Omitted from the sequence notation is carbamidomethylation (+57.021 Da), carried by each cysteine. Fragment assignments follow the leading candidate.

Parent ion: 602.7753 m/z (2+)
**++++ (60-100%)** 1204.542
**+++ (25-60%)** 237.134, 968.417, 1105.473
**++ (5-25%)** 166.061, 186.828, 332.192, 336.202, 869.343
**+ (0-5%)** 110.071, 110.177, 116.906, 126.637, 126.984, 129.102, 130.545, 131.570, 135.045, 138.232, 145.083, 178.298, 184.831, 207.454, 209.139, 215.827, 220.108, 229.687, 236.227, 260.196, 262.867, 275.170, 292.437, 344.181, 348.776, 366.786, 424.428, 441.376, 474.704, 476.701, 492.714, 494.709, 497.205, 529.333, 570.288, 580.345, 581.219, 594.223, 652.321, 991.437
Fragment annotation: 275.170 -> y2 +QK, 869.343 -> y7, 968.417 -> y8 +V, 1105.473 -> y9 +H, 237.134 -> b2 +VH, 336.202 -> b3 +V, 129.102 -> y1-H2O, 209.139 -> a2, 1204.542 -> prec, 110.071 -> imm. H
Ranking:
1. VHVDCMTSQK [high]
Mods: only the fixed ones; Precursor mass error: -1.3 ppm; Bonds covered: 4 of 9; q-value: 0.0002; Protein: Multifunctional protein CAD (CAD, P27708); Location: 1451-1460; Organism: Homo sapiens; Measured neutral mass: 1203.536 Da; Stretches of unproven order: D4-S8, Q9-K10

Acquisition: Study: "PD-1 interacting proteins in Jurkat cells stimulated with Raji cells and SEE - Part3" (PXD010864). The biological material was derived from Homo sapiens. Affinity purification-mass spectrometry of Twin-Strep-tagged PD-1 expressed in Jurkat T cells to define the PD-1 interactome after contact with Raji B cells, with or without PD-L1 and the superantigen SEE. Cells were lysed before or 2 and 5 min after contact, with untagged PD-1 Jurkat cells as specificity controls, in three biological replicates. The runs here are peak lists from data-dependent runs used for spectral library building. Recorded for this sample: strain: Jurkat T cells with Raji B cells; material: cell lysate; extract: Strep-Tactin affinity purification of PD-1 complexes. Enzyme used for proteolysis: trypsin. Acquired on Orbitrap Fusion Lumos. Multiply charged fragments may be listed at their singly charged m/z, since the data were charge-deconvoluted.